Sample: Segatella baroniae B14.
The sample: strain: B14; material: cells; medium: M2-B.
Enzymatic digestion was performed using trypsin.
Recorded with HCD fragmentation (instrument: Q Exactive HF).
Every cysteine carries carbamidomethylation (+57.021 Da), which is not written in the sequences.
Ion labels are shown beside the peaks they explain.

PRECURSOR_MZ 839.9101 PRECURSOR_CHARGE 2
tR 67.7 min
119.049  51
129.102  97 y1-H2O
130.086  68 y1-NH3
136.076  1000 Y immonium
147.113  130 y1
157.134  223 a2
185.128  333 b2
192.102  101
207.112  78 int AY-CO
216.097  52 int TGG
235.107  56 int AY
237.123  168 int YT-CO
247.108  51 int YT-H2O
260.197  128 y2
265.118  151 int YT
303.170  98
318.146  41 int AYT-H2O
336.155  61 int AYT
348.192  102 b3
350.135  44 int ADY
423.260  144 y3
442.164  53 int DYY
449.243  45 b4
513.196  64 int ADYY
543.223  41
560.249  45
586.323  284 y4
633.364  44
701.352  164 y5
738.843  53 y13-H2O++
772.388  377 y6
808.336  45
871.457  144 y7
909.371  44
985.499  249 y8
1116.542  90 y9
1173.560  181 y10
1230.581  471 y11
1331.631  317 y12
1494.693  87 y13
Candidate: IAYTGGMNVADYYIK (very strong, 99%)
Precursor mass error: -1.0 ppm; Cleavages seen: 13 of 14; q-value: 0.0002; Protein: Cardiolipin synthase (cls, D8DWP6); Residues the ladder does not order: I1-A2